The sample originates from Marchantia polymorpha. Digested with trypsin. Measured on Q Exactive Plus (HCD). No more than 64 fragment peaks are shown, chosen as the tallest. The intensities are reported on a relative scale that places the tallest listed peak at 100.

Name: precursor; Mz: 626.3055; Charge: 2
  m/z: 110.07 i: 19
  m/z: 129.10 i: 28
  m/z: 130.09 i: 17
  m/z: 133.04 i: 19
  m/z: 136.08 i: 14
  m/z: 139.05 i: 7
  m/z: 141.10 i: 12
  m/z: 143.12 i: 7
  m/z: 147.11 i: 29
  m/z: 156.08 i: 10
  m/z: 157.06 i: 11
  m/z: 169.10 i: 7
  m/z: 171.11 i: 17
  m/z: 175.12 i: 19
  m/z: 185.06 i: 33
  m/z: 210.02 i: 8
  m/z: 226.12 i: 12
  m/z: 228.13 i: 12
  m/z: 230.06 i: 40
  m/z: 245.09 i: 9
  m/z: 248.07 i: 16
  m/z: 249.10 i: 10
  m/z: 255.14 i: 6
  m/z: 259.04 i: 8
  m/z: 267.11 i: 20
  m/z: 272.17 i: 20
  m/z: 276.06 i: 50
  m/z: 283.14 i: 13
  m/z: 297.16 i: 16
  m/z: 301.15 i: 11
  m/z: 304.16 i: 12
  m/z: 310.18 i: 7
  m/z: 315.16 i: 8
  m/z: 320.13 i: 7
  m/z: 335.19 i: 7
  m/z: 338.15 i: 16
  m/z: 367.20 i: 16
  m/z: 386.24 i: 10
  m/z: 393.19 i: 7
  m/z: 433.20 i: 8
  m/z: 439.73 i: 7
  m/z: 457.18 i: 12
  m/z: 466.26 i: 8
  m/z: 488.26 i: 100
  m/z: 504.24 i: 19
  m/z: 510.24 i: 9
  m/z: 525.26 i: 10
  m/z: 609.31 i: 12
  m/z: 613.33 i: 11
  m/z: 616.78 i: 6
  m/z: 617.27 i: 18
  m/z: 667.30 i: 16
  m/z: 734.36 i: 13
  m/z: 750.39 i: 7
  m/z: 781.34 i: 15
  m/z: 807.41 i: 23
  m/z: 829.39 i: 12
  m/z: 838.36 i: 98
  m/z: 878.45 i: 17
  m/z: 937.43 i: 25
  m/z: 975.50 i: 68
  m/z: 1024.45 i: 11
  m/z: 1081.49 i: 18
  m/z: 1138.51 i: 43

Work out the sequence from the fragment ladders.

The uncharged mass of the precursor at m/z 626.3055 (2+) is 1250.596 Da.

y series, reading in from the C-terminus, initial value water plus a proton (19.018):
y1 175.12: +156.10 = R
y2 304.16: +129.04 = E
y3 433.20: +129.04 = E
y4 504.24: +71.04 = A
y5 667.30: +163.06 = Y
y6 781.34: +114.04 = N
y7 838.36: +57.02 = G
y8 937.43: +99.07 = V
y9 1024.45: +87.02 = S
y? 1138.51: +114.06 = a mass that would fit N, or G + G
MH+ exceeds the last y ion by 113.09, corresponding to L/I

We read the b series from the N-terminus, starting from a proton (1.007):
b2 171.11: +170.10 = a mass that would fit A + V, or G + L/I
b3 228.13: +57.02 = G
b4 315.16: +87.03 = S

Joining the ladders at b 171.11 and y 1138.51: 57.01 = G

The matching sequence is IGGSVGNYAEER, which has a calculated mass of 1250.589 Da. Telling L from I takes more than these masses.

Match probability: 90%
Marked peaks: 838.36 y7; 1138.51 y11; 937.43 y8; 504.24 y4; 175.12 y1; 1081.49 y10; 171.11 b2; 667.30 y5; 297.16 b4-H2O; 781.34 y6; 136.08 Imm-Y; 228.13 b3; 304.16 y2; 1024.45 y9; 301.15 GGSV internal; 315.16 b4; 433.20 y3; 143.12 a2
Looks chimeric with: C[Carbamidomethyl]DPAGHFVGYK/2 at m/z 625.79, with 147.11 y1; 276.06 b2; 310.18 y2; 367.20 y3; 466.26 y4; 613.33 y5; 750.39 y6; 807.41 y7; 878.45 y8; 975.50 y9